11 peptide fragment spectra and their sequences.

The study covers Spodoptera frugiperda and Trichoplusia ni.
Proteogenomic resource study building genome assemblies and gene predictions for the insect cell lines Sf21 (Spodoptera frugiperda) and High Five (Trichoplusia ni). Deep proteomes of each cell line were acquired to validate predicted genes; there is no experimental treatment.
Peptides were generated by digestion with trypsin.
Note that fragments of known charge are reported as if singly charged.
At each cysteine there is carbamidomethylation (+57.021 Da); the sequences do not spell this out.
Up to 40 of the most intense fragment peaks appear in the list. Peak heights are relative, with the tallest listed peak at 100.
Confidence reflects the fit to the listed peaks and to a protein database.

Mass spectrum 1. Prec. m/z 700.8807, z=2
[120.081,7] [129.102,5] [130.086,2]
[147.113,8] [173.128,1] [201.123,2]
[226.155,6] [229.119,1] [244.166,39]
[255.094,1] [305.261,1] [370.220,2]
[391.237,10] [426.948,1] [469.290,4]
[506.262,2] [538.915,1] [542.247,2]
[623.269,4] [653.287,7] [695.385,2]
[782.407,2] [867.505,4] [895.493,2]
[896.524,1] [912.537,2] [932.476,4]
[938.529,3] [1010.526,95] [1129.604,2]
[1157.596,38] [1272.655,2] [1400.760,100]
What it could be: {"VNRVPESIDFPK": 0.99}
Calculated mass: 1399.7460 Da; Share of listed intensity explained: 93%; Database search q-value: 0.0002
What each peak is: y1 at 147.113, y2 at 244.166, y3 at 391.237, y4 at 506.262, y8 at 932.476, b3 at 370.220, b4 at 469.290, b6 at 695.385, b8 at 895.493, b9 at 1010.526, b10 at 1157.596, y1-H2O at 129.102, y1-NH3 at 130.086, y2-H2O at 226.155, a8 at 867.505, a10 at 1129.604, p at 1400.760, int SI-CO at 173.128, int SI at 201.123, int ID at 229.119, int PESID at 542.247, Imm-F at 120.081

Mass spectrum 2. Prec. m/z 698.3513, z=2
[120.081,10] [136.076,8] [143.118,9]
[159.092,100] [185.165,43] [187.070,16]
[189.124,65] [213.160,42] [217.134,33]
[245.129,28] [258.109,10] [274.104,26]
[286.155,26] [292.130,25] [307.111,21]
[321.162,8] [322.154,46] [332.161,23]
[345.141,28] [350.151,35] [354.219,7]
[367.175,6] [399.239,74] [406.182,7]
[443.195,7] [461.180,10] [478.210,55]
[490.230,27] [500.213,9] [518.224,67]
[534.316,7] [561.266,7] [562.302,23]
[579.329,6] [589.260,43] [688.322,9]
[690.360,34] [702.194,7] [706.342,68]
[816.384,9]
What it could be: {"IVWYQPFSGEAV": 0.90}
Calculated mass: 1394.6871 Da; Share of listed intensity explained: 86%; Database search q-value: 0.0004
What each peak is: y2 at 189.124, y7 at 706.342, b2 at 213.160, b3 at 399.239, b4 at 562.302, b5 at 690.360, y8-H2O at 816.384, a2 at 185.165, int GE at 187.070, int PF-CO at 217.134, int PF at 245.129, int GEA at 258.109, int SGE at 274.104, int VW at 286.155, int YQ at 292.130, int WY-CO at 322.154, int PFS at 332.161, int SGEA at 345.141, int WY at 350.151, int WYQ at 478.210, int PFSGE at 518.224, int PFSGEA at 589.260, Imm-F at 120.081, Imm-Y at 136.076, Imm-W at 159.092

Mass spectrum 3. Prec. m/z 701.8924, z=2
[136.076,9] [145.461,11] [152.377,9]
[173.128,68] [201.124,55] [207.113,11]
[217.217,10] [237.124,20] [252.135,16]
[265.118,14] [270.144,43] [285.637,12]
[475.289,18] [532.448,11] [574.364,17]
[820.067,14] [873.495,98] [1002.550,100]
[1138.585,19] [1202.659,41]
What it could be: {"VTSLEGEIVNLTK": 0.90}
Calculated mass: 1401.7715 Da; Share of listed intensity explained: 77%; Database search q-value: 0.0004
What each peak is: y4 at 475.289, y5 at 574.364, y8 at 873.495, y9 at 1002.550, y11 at 1202.659, b2 at 201.124, b3-H2O at 270.144, b11-NH3 at 1138.585, a2 at 173.128

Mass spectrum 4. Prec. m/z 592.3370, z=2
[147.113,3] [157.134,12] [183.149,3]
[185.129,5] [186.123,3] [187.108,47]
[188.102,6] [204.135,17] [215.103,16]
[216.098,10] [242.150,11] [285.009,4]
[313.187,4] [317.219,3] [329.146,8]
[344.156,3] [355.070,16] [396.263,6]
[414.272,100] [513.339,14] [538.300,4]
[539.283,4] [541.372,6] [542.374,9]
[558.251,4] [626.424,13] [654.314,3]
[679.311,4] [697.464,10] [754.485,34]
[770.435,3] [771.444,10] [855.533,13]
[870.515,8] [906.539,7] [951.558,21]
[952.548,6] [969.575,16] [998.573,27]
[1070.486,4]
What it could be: {"DVNTGALVPIGK": 0.99}
Calculated mass: 1182.6608 Da; Share of listed intensity explained: 77%; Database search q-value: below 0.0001
What each peak is: y1 at 147.113, y2 at 204.135, y3 at 317.219, y4 at 414.272, y5 at 513.339, y6 at 626.424, y7 at 697.464, y8 at 754.485, y9 at 855.533, y10 at 969.575, b2 at 215.103, b3 at 329.146, b6 at 558.251, y2-H2O at 186.123, y4-H2O at 396.263, y10-H2O at 951.558, y10-NH3 at 952.548, b7-NH3 at 654.314, a2 at 187.108, int AL-CO at 157.134, int AL at 185.129, int NT-CO at 188.102, int NT at 216.098, int GAL at 242.150, int NTGA at 344.156

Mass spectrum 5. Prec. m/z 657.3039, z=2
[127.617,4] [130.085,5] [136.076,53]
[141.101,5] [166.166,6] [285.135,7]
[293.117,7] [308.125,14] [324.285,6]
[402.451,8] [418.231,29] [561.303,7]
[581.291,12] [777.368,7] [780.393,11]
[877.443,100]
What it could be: {"SGYEPAQYPSSK": 0.90}
Calculated mass: 1312.5935 Da; Share of listed intensity explained: 80%; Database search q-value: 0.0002
What each peak is: y4 at 418.231, y5 at 581.291, y7 at 780.393, y8 at 877.443, b3 at 308.125, y1-NH3 at 130.085, Imm-Y at 136.076

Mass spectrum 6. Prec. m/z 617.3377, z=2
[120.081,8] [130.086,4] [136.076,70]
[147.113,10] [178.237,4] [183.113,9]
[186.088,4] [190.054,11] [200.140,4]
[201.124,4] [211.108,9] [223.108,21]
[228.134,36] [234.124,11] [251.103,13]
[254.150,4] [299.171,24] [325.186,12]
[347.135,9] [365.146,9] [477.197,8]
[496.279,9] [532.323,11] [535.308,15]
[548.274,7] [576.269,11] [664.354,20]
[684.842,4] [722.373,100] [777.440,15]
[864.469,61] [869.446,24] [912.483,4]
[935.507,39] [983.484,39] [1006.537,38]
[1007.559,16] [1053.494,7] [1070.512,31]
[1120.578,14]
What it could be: {"LNAASLESSTLK": 0.99}
Calculated mass: 1232.6612 Da; Share of listed intensity explained: 39%; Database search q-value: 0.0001
What each peak is: y1 at 147.113, y5 at 535.308, y6 at 664.354, y7 at 777.440, y8 at 864.469, y9 at 935.507, y10 at 1006.537, y11 at 1120.578, b2 at 228.134, b3 at 299.171, y1-NH3 at 130.086, b2-NH3 at 211.108, a2 at 200.140

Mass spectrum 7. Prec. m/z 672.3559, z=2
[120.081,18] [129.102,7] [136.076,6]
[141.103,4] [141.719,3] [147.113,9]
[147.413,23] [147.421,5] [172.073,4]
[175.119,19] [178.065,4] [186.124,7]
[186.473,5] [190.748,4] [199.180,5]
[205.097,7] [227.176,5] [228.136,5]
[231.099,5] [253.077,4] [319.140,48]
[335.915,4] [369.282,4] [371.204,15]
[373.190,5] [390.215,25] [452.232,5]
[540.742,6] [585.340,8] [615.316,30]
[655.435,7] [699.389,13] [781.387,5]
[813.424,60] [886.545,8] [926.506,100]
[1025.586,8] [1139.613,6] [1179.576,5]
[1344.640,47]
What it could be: {"FGNVLNNLTSHK": 0.99}
Calculated mass: 1342.6993 Da; Share of listed intensity explained: 56%; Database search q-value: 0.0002
What each peak is: y1 at 147.113, y3 at 371.204, y5 at 585.340, y6 at 699.389, y7 at 813.424, y8 at 926.506, y9 at 1025.586, y10 at 1139.613, b2 at 205.097, b3 at 319.140, y1-H2O at 129.102, b11-H2O at 1179.576, int GN at 172.073, int LN at 228.136, Imm-F at 120.081

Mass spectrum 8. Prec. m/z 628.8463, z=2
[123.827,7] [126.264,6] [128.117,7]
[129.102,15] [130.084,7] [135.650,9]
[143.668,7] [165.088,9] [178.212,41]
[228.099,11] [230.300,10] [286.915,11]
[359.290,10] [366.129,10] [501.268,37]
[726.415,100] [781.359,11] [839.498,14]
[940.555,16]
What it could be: {"ASSATLPKPEQK": 0.90}
Calculated mass: 1255.6772 Da; Share of listed intensity explained: 59%; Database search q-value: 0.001
What each peak is: y4 at 501.268, y6 at 726.415, y7 at 839.498, y8 at 940.555, y1-H2O at 129.102, y1-NH3 at 130.084, b3-H2O at 228.099

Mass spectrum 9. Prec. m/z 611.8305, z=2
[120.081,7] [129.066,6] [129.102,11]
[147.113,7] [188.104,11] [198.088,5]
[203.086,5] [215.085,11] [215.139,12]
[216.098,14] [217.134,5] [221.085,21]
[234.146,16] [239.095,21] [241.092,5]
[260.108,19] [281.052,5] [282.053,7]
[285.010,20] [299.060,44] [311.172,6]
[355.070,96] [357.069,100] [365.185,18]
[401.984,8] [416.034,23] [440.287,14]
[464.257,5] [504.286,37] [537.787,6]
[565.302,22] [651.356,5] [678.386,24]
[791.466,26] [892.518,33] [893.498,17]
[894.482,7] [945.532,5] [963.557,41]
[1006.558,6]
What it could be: {"GAMATLITVMSK": 0.99}
Calculated mass: 1221.6461 Da; Share of listed intensity explained: 30%; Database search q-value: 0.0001
What each peak is: y1 at 147.113, y2 at 234.146, y3 at 365.185, y4 at 464.257, y5 at 565.302, y6 at 678.386, y7 at 791.466, y8 at 892.518, y9 at 963.557, b2 at 129.066, b3 at 260.108, y1-H2O at 129.102

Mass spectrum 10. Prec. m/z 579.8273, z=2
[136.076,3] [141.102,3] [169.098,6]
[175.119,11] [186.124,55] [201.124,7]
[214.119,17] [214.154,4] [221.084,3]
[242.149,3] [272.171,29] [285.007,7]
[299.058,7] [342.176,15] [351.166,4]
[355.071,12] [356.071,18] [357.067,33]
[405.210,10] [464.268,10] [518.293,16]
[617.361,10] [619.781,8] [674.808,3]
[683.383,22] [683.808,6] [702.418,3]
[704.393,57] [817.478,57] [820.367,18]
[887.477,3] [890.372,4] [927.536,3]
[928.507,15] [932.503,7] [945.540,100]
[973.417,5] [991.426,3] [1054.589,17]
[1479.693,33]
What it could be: {"NVQLSVLTER": 0.99}
Calculated mass: 1157.6404 Da; Share of listed intensity explained: 60%; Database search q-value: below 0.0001
What each peak is: y1 at 175.119, y3 at 405.210, y4 at 518.293, y5 at 617.361, y6 at 704.393, y7 at 817.478, y8 at 945.540, b2 at 214.119, b3 at 342.176, y8-NH3 at 928.507, y8-H2O^2 at 464.268, a2 at 186.124, int LS at 201.124, int QL-CO at 214.154, int QL at 242.149

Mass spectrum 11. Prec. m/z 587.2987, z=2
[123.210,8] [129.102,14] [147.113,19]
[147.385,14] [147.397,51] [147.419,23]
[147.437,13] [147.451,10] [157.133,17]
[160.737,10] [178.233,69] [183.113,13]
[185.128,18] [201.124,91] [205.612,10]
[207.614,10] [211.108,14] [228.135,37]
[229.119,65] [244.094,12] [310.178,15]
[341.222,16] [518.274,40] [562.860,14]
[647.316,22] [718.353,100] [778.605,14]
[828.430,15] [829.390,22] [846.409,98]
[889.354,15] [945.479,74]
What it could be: {"EVVQAEGAGWK": 0.99}
Calculated mass: 1172.5826 Da; Share of listed intensity explained: 63%; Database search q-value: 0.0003
What each peak is: y1 at 147.113, y5 at 518.274, y6 at 647.316, y7 at 718.353, y8 at 846.409, y9 at 945.479, b2 at 229.119, y1-H2O at 129.102, y8-NH3 at 829.390, b2-H2O at 211.108, b3-H2O at 310.178, a2 at 201.124, int VQ at 228.135